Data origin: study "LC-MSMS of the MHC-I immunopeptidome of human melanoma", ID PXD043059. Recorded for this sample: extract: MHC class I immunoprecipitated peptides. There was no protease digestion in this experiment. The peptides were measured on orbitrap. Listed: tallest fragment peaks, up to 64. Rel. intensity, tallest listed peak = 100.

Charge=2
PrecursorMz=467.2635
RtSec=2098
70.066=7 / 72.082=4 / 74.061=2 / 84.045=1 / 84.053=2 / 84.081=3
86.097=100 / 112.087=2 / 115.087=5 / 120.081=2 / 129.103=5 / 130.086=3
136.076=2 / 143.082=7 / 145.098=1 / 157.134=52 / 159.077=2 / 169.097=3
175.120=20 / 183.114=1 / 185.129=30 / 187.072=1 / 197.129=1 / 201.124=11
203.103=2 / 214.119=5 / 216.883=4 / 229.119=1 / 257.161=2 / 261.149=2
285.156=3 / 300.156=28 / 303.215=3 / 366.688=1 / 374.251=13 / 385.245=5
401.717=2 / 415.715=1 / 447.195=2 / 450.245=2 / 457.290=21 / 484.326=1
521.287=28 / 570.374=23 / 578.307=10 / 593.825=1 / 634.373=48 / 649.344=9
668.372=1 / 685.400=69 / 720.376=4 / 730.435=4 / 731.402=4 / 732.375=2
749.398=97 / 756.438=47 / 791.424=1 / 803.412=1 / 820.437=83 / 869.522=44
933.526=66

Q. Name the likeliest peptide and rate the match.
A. LADIM[Oxidation]AKR, probability 99%

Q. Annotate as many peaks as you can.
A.
84.08,K-NH3 immonium
86.10,L/I immonium
112.09,R-NH3 immonium
157.13,a2+
159.08,internal AD-CO
175.12,y1+
185.13,b2+
187.07,internal AD
201.12,internal DI-CO
229.12,internal DI
261.15,y4++
300.16,b3+
303.22,y2+
366.69,y6-NH3++
374.25,y3+
401.72,y7-H2O++
447.20,internal ADIM[Oxidation]
457.29,y4-CH4SO+
521.29,y4+
570.37,y5-CH4SO+
634.37,y5+
685.40,y6-CH4SO+
732.38,y6-NH3+
749.40,y6+
756.44,y7-CH4SO+
803.41,y7-NH3+
820.44,y7+
933.53,precursor+
Probably mixed in: AAAAAGAFAGR, charge 2, m/z 467.25; its peaks: b2+ 143.08, b3+ 214.12, b4+ 285.16, y4+ 450.25, y6+ 578.31, y7+ 649.34, y8+ 720.38